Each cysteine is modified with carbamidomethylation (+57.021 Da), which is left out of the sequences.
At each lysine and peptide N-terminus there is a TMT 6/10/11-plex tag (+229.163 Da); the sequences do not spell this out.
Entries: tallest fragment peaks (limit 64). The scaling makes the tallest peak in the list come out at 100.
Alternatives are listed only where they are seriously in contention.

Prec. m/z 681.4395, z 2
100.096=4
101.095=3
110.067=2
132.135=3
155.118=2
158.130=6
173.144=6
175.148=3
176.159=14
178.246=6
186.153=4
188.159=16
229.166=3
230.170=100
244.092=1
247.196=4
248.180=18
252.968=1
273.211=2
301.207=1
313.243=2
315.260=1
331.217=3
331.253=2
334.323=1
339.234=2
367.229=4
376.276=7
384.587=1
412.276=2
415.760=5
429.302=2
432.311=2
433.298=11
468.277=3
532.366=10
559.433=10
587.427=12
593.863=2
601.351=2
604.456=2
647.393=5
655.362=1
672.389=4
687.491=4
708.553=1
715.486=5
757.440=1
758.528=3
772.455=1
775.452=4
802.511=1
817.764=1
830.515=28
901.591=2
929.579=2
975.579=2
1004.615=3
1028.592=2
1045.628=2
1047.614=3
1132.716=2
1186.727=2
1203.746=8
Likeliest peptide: KGATP[+15.9949]GK [very low, 30%]
Fragment ions: 230.170 (intact tag); 376.276 (y1); 433.298 (y2); 559.433 (a1); 587.427 (b1); 647.393 (y4); 687.491 (a3); 715.486 (b3); 757.440 (y6-H2O); 775.452 (y6); 901.591 (a5); 929.579 (b5)

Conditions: The analysed material came from Homo sapiens. Sample details: material: secretome (cell culture supernatant). The protease here was trypsin. Instrument | Q Exactive.